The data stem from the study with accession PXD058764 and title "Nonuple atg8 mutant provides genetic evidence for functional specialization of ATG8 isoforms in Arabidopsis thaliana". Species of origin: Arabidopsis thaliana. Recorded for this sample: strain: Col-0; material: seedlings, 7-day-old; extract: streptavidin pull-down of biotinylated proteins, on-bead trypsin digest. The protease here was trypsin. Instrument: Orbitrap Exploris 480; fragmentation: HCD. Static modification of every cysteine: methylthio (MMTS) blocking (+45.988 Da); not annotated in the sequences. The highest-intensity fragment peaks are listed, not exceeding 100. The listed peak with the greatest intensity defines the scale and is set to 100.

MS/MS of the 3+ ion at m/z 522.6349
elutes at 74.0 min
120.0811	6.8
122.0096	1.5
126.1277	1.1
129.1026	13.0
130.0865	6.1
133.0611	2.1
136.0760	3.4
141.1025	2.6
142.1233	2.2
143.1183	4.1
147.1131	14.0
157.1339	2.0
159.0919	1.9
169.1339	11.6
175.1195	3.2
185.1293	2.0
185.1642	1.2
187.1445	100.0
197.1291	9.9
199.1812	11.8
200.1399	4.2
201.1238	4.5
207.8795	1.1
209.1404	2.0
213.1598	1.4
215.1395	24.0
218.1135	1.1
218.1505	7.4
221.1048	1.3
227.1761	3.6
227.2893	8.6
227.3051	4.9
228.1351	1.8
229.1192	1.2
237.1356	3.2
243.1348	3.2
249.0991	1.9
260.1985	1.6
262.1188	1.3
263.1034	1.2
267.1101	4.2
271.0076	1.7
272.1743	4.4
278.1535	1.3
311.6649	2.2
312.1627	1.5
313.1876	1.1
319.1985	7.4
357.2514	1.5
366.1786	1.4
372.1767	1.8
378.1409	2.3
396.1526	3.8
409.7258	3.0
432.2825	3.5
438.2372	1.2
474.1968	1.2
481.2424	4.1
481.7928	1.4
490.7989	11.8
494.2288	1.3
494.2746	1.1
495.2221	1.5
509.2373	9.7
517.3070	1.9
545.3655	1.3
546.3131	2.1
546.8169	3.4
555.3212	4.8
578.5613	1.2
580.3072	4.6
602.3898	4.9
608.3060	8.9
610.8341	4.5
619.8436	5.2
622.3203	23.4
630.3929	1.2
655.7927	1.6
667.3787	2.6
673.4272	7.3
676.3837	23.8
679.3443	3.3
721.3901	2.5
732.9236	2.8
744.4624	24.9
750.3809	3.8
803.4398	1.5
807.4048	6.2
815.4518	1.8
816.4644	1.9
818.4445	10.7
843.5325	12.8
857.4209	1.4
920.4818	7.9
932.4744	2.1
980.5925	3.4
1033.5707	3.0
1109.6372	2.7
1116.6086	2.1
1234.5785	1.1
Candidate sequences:
* TLLEEHVAAGILTAK 99%
Matched intensity: 66%; Cleavages seen: 14 of 14; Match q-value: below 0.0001; Order taken from the database: none
Explained peaks: 129.1026 -> y1-H2O | 130.0865 -> y1-NH3 | 147.1131 -> y1 | 187.1445 -> a2 | 197.1291 -> b2-H2O | 199.1812 -> LL-CO internal | 200.1399 -> y2-H2O | 201.1238 -> y2-NH3 | 209.1404 -> HV-CO internal | 215.1395 -> b2 | 218.1505 -> y2 | 227.1761 -> LL internal | 237.1356 -> HV internal | 243.1348 -> LE internal | 249.0991 -> EH-H2O internal | 267.1101 -> EH internal | 313.1876 -> AAGI internal | 319.1985 -> y3 | 366.1786 -> EHV internal | 372.1767 -> LEE internal | 378.1409 -> EEH-H2O internal | 396.1526 -> EEH internal | 432.2825 -> y4 | 438.2372 -> b8-H2O++ | 481.7928 -> y10-H2O++ | 490.7989 -> y10++ | 495.2221 -> EEHV internal | 509.2373 -> LEEH internal | 545.3655 -> y5 | 546.3131 -> y11-H2O++ | 555.3212 -> y11++ | 602.3898 -> y6 | 610.8341 -> y12-H2O++ | 619.8436 -> y12++ | 667.3787 -> y13-H2O++ | 673.4272 -> y7 | 676.3837 -> y13++ | 732.9236 -> y14++ | 744.4624 -> y8 | 843.5325 -> y9 | 980.5925 -> y10 | 1109.6372 -> y11 | 1116.6086 -> b11-H2O